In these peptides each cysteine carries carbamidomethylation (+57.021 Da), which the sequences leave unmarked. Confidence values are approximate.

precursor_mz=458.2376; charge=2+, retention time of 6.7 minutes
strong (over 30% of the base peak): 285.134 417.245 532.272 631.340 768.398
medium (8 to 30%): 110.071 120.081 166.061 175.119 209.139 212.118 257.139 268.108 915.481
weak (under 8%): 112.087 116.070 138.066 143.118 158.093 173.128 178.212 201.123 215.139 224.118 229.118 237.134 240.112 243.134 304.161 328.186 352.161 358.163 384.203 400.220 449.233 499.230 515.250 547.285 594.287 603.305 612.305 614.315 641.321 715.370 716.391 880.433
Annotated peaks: 110.071 immonium H, 112.087 immonium R-NH3, 120.081 immonium F, 158.093 y_1-NH3, 175.119 y_1, 201.123 int(DL-CO), 209.139 int(HV-CO), 215.139 int(LE-CO), 229.118 int(DL), 237.134 int(HV), 243.134 int(LE), 257.139 a_2, 285.134 b_2, 304.161 y_2, 328.186 int(VDL), 352.161 int(HVD), 358.163 int(DLE), 384.203 b_3, 400.220 y_3-NH3, 417.245 y_3, 449.233 precursor-H2O²⁺, 499.230 b_4, 515.250 y_4-NH3, 532.272 y_4, 614.315 y_5-NH3, 631.340 y_5, 768.398 y_6
ID: FHVDLER
Match confidence: 0.99
Molecular formula: C41H62N12O12
Calculated monoisotopic mass: 914.4610 Da
Bonds covered: 6 of 6
Neutral mass: 914.461 Da
Order not shown by the fragments: none

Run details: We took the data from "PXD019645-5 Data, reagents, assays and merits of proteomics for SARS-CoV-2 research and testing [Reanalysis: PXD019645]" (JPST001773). The proteins had been digested by trypsin. MS used: Orbitrap Fusion Lumos.